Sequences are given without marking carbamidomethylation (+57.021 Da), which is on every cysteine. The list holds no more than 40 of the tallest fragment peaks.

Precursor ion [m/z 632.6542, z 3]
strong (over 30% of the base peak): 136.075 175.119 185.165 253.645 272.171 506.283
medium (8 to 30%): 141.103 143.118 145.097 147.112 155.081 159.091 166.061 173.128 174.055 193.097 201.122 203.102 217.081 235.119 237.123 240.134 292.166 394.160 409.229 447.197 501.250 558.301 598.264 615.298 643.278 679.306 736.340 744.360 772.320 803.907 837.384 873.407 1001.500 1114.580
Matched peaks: y(1) 147.112, b(5)-NH3 558.301, a(2) 185.165, imm Y 136.075
Putative IDs:
- LVQAYDTLSNKYHSEK 60%
- SNISRDAISDSLRSSMR isolated at M+1 10%
- none of these 30%
Measured neutral mass: 1894.941 Da

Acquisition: The sample was obtained from Phaeodactylum tricornutum. Sample details: material: cells. The proteins had been digested by trypsin. Instrument: Q Exactive Plus.